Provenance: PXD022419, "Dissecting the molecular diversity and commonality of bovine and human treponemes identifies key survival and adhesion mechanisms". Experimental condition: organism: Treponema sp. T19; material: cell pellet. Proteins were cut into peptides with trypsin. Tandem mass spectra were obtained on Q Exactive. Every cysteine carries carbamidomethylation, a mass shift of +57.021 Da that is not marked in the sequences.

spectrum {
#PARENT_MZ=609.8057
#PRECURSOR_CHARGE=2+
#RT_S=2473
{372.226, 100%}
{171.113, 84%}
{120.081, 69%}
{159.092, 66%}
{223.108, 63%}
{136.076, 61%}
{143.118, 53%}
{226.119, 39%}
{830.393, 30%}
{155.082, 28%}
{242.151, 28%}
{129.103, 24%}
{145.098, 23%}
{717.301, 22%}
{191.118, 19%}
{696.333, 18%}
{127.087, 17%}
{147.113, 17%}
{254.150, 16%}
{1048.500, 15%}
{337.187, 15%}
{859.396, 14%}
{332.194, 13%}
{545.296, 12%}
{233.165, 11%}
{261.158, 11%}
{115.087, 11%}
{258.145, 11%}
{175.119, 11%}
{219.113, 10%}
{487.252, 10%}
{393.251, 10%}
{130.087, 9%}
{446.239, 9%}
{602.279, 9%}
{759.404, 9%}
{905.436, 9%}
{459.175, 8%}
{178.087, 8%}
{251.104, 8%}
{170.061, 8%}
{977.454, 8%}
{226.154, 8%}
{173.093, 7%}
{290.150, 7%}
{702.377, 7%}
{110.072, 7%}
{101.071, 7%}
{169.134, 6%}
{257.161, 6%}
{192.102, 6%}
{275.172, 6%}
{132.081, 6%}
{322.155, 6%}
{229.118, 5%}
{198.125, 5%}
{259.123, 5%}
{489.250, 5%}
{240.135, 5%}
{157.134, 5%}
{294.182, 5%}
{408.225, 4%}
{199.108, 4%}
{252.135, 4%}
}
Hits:
* VAAFLDDDPQK (99%)
Mods: none
Elemental formula: C54H83N13O19
Calculated mass: 1217.5928 Da
Precursor error: +3.3 ppm
Matched intensity: 55%
From protein: Polysaccharide biosynthesis protein CapD-like domain-containing protein (HMPREF9195_01927, A0AA87NP98)
Protein positions: 37-47
Order not shown by the fragments: V1-A2
Fragment ions: Q immonium = 101.071 | F immonium = 120.081 | y(1)-H2O = 129.103 | y(1)-NH3 = 130.087 | a(2) = 143.118 | y(1) = 147.113 | b(2) = 171.113 | AF-CO internal = 191.118 | PQ-CO internal = 198.125 | AF internal = 219.113 | PQ internal = 226.119 | LD internal = 229.118 | FL-CO internal = 233.165 | b(3) = 242.151 | y(2)-H2O = 257.161 | y(2)-NH3 = 258.145 | FL internal = 261.158 | y(2) = 275.172 | AAF internal = 290.150 | y(3) = 372.226 | LDDD internal = 459.175 | y(4) = 487.252 | y(5) = 602.279 | y(6) = 717.301 | y(7) = 830.393 | y(8) = 977.454 | y(9) = 1048.500